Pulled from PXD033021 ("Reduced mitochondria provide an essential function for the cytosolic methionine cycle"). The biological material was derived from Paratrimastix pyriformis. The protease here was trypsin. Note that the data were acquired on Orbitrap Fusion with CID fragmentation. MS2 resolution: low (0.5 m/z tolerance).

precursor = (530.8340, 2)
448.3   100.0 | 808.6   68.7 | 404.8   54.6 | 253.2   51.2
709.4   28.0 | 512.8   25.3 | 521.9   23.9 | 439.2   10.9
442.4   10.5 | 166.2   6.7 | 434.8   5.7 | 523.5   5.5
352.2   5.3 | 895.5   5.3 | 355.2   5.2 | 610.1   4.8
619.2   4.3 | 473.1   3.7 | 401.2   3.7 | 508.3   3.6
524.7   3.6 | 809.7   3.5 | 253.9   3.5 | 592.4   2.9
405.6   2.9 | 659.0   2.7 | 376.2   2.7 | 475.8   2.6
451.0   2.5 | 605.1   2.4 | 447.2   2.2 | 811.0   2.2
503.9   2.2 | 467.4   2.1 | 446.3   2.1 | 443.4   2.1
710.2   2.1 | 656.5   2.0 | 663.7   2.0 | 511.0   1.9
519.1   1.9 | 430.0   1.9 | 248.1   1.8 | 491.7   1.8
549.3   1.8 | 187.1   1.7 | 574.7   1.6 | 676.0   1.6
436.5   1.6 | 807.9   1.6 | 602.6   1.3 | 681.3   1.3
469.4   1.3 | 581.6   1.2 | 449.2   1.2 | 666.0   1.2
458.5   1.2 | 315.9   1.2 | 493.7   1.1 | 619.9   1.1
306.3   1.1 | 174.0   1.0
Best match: [TMT6plex]-LVPAVVSF
Est. probability: 0.99
Competing matches: n/a
Elemental formula: C49[13C]4H86N9[15N]O12
Theoretical neutral mass: 1059.6531 Da
Precursor mass error: +0.3 ppm
Share of listed intensity explained: 41%
Backbone bonds with an ion: 4 of 7
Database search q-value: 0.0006
Protein match: AAA ATPase midasin (PAPYR_4090, A0ABQ8UKG5)
Location: 968-975
Organism: Paratrimastix pyriformis
Measured neutral mass: 1059.653 Da
Peptide ends: one end was not made by the enzyme
Residues whose order the peaks leave open: L1-V2, P3-V5
Ion assignments:
- 166.2: y1 +F
- 253.2: y2 +S
- 352.2: y3 +V
- 442.4: b2 +[TMT6plex]-LV
- 709.4: b5 +PAV
- 808.6: b6 +V
- 895.5: b7 +S
- 592.4: b4-18
- 521.9: parent-18^2+
- 443.4: b2 isotope
- 710.2: b5 isotope
- 809.7: b6 isotope